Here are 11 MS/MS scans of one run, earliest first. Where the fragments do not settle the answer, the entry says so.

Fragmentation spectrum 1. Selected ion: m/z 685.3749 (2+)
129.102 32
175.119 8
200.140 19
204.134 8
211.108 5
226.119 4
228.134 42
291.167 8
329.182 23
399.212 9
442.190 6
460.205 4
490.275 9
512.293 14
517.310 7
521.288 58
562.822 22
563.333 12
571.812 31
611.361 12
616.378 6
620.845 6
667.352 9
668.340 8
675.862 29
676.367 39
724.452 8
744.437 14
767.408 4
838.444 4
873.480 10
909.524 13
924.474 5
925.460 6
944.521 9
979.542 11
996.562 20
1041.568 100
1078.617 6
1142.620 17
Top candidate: NLTPAEGAVNKAGK
Assignment confidence: very high, 99%
Taxon: Cellulophaga lytica
Peaks accounted for:
- 129.10: y_1-H2O
- 200.14: a_2
- 204.13: y_2
- 211.11: b_2-NH3
- 228.13: b_2
- 329.18: b_3
- 517.31: y_5
- 521.29: y_11^2+
- 571.81: y_12^2+
- 616.38: y_6
- 676.37: prec-H2O^2+
- 744.44: y_8
- 873.48: y_9
- 944.52: y_10
- 1041.57: y_11
- 1142.62: y_12

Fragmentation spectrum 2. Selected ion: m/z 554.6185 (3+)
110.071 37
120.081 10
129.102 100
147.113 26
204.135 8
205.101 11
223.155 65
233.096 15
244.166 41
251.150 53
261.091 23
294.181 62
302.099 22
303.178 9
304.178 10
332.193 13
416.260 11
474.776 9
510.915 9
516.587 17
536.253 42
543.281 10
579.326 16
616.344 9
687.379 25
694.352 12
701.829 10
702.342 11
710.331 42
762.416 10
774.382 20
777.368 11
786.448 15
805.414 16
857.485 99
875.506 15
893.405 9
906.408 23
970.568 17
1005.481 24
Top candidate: IKDDAIVENDRMNK selected as M+1
Assignment confidence: very high, 99%
Taxon: Cellulophaga lytica
Peaks accounted for:
- 129.10: y_1-H2O
- 147.11: y_1
- 516.59: y_13^3+
- 543.28: b_5
- 710.33: y_12^2+
- 774.38: y_13^2+
- 777.37: y_6
- 906.41: y_7
- 1005.48: y_8

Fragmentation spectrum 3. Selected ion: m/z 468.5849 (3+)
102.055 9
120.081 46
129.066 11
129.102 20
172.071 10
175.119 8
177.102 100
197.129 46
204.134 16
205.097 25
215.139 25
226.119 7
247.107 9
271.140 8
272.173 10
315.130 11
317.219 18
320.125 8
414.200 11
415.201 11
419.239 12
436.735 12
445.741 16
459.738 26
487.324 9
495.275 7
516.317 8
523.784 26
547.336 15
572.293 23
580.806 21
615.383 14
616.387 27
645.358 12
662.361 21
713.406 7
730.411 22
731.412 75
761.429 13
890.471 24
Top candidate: EINGVEVDKFPR selected as M+1
Assignment confidence: very high, 99%
Taxon: Cellulophaga lytica
Peaks accounted for:
- 102.06: a_1
- 120.08: F immonium
- 175.12: y_1
- 215.14: a_2
- 271.14: internal NGV
- 272.17: y_2
- 414.20: b_4
- 419.24: y_3
- 436.74: y_7-H2O^2+
- 445.74: y_7^2+
- 495.28: y_8^2+
- 523.78: y_9^2+
- 547.34: y_4
- 572.29: y_10-NH3^2+
- 580.81: y_10^2+
- 662.36: y_5
- 761.43: y_6
- 890.47: y_7

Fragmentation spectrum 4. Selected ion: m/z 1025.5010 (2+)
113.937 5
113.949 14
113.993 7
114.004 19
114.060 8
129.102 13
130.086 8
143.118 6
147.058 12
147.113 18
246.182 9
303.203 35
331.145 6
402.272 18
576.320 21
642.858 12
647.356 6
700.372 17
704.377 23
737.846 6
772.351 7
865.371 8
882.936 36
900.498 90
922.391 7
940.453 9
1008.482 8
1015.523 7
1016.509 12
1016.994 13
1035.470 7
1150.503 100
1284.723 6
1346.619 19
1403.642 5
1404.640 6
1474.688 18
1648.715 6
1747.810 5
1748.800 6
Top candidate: AVDSYDDRIDPVGAC[+71.0371]VGVK
Assignment confidence: high, 90%
Taxon: Cellulophaga lytica
Peaks accounted for:
- 129.10: y_1-H2O
- 130.09: y_1-NH3
- 143.12: a_2
- 147.11: y_1
- 246.18: y_2
- 303.20: y_3
- 331.15: internal C[+71.0371]VG
- 402.27: y_4
- 576.32: y_5
- 642.86: y_12^2+
- 647.36: y_6
- 700.37: y_13^2+
- 704.38: y_7
- 737.85: b_14^2+
- 882.94: y_16^2+
- 900.50: y_9
- 922.39: b_8
- 940.45: y_17^2+
- 1015.52: y_10
- 1016.99: prec-NH3^2+
- 1035.47: b_9
- 1150.50: b_10
- 1284.72: y_12
- 1346.62: b_12
- 1403.64: b_13
- 1404.64: b_13 isotope
- 1474.69: b_14
- 1648.72: b_15
- 1747.81: b_16
- 1748.80: b_16 isotope

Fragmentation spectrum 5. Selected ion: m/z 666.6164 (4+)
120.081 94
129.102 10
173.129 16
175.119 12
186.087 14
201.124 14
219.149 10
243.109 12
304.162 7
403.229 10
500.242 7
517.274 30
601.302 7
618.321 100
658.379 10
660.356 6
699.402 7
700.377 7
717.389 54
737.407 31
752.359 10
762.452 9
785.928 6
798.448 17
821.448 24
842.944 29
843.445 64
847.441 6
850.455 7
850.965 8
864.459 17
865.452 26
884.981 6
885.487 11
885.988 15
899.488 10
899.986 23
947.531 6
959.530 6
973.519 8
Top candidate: SLTEKVGDKVQLVGDDLFVTNVER selected as M+2
Assignment confidence: high, 90%
Taxon: Cellulophaga lytica
Peaks accounted for:
- 120.08: F immonium
- 173.13: a_2
- 175.12: y_1
- 201.12: b_2
- 304.16: y_2
- 403.23: y_3
- 500.24: y_4-NH3
- 517.27: y_4
- 618.32: y_5
- 658.38: b_6
- 699.40: b_13^2+
- 717.39: y_6
- 842.94: b_16^2+
- 843.45: y_15-H2O^2+
- 847.44: y_7-NH3
- 864.46: y_7
- 899.49: b_17^2+
- 899.99: b_17^2+ isotope
- 959.53: y_8-H2O

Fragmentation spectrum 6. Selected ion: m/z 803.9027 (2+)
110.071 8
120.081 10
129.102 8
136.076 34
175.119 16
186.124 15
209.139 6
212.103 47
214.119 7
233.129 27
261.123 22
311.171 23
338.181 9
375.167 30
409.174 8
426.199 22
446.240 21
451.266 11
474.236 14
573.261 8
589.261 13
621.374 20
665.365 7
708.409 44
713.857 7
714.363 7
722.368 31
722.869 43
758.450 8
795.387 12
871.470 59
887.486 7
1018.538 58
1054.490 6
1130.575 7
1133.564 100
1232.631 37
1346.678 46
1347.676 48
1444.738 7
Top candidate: YPNVDFYSGIIYR
Assignment confidence: very high, 99%
Taxon: Cellulophaga lytica
Peaks accounted for:
- 120.08: F immonium
- 136.08: Y immonium
- 175.12: y_1
- 186.12: internal NV-CO
- 212.10: internal PN
- 214.12: internal NV
- 233.13: a_2
- 261.12: b_2
- 311.17: internal PNV
- 338.18: y_2
- 375.17: b_3
- 426.20: internal PNVD
- 446.24: a_4
- 451.27: y_3
- 474.24: b_4
- 589.26: b_5
- 621.37: y_5
- 708.41: y_6
- 713.86: y_12-NH3^2+
- 714.36: y_12-NH3^2+ isotope
- 722.37: y_12^2+
- 722.87: y_12^2+ isotope
- 795.39: prec-NH3^2+
- 871.47: y_7
- 1018.54: y_8
- 1133.56: y_9
- 1232.63: y_10
- 1346.68: y_11
- 1347.68: y_11 isotope

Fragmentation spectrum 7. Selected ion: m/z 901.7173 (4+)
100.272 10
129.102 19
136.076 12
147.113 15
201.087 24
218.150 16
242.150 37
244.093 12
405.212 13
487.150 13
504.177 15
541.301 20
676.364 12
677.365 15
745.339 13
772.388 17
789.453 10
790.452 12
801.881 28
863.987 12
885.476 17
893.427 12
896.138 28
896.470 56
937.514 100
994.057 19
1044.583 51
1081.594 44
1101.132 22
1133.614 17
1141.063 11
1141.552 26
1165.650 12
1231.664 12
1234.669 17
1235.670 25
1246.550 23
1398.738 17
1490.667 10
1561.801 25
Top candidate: MSTNIVADEKLPVHEAVMNSNLEPVLYSFDIK
Assignment confidence: low, 60%
Other contenders: something unlisted [low, 40%]
Peaks accounted for:
- 129.10: y_1-H2O
- 136.08: Y immonium
- 147.11: y_1
- 541.30: y_9^2+
- 772.39: y_6
- 885.48: y_7
- 1081.59: y_9
- 1141.06: b_21^2+
- 1398.74: b_13

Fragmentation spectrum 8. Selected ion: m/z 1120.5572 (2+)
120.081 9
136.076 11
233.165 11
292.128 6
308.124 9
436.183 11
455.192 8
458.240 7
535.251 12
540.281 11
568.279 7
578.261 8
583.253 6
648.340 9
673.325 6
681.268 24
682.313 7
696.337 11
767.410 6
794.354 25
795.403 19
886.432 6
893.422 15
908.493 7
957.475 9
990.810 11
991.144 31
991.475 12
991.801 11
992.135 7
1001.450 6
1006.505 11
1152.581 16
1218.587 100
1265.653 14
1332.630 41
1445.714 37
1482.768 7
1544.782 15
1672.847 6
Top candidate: FISGYQVLNPDLVICNMDAK
Assignment confidence: high, 90%
Taxon: Cellulophaga lytica
Peaks accounted for:
- 120.08: F immonium
- 136.08: Y immonium
- 233.17: a_2
- 292.13: internal YQ
- 308.12: internal SGY
- 436.18: internal SGYQ
- 540.28: a_5
- 568.28: b_5
- 578.26: y_5
- 681.27: y_6
- 696.34: b_6
- 767.41: a_7
- 794.35: y_7
- 795.40: b_7
- 893.42: y_8
- 908.49: b_8
- 1006.51: y_9
- 1218.59: y_11
- 1332.63: y_12
- 1445.71: y_13
- 1544.78: y_14
- 1672.85: y_15

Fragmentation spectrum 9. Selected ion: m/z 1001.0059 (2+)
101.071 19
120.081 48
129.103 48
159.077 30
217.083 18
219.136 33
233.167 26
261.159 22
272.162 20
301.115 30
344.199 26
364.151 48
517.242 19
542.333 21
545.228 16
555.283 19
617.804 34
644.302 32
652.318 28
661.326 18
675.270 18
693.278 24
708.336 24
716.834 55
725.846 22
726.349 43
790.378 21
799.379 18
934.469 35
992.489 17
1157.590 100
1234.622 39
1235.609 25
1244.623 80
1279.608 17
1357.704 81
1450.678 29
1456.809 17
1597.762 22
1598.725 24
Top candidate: GDQQTYKLSNVSEFIASL selected as M+1
Assignment confidence: high, 90%
Taxon: Cellulophaga lytica
Peaks accounted for:
- 101.07: Q immonium
- 120.08: F immonium
- 219.14: y_2
- 272.16: y_3-H2O
- 301.12: b_3
- 364.15: internal SEF
- 617.80: b_11^2+
- 652.32: b_12-H2O^2+
- 661.33: b_12^2+
- 675.27: b_6-H2O
- 693.28: b_6
- 716.83: b_13-H2O^2+
- 725.85: b_13^2+
- 726.35: b_13^2+ isotope
- 790.38: b_14-H2O^2+
- 799.38: b_14^2+
- 934.47: b_8
- 1234.62: b_11
- 1450.68: b_13
- 1597.76: b_14

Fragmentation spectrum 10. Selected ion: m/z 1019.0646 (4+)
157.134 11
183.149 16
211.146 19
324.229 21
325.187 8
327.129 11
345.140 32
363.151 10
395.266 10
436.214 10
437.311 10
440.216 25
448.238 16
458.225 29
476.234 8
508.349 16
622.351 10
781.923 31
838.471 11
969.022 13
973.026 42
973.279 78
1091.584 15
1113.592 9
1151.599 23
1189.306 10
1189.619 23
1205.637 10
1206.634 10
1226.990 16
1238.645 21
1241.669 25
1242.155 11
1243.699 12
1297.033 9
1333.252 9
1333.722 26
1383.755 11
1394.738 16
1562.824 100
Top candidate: AIPILLNEDTDLVALAQTGTGKTAAFGFPLIQKIDSSSR selected as M+1
Assignment confidence: low, 55%
Other contenders: something unlisted [low, 45%]
Peaks accounted for:
- 157.13: a_2
- 395.27: b_4
- 436.21: y_4
- 508.35: b_5
- 622.35: y_11^2+
- 1205.64: y_23^2+
- 1243.70: y_11

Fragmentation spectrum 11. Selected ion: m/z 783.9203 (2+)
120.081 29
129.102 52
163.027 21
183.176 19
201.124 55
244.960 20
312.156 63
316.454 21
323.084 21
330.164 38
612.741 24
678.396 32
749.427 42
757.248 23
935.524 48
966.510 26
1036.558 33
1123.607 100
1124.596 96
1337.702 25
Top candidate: DITISTWAYNLLR selected as M+1
Assignment confidence: very high, 99%
Taxon: Cellulophaga lytica
Peaks accounted for:
- 201.12: a_2
- 312.16: b_3-H2O
- 330.16: b_3
- 678.40: y_5
- 749.43: y_6
- 935.52: y_7
- 1036.56: y_8
- 1123.61: y_9
- 1337.70: y_11

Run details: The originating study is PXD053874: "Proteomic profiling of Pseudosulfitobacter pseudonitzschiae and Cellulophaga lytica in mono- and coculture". The study's record names Cellulophaga lytica and Pseudosulfitobacter pseudonitzschiae. The sample: material: cells from agar colonies; medium: RMAR agar (1.2% agar). enzyme=trypsin. Setup: Orbitrap Exploris 480, HCD.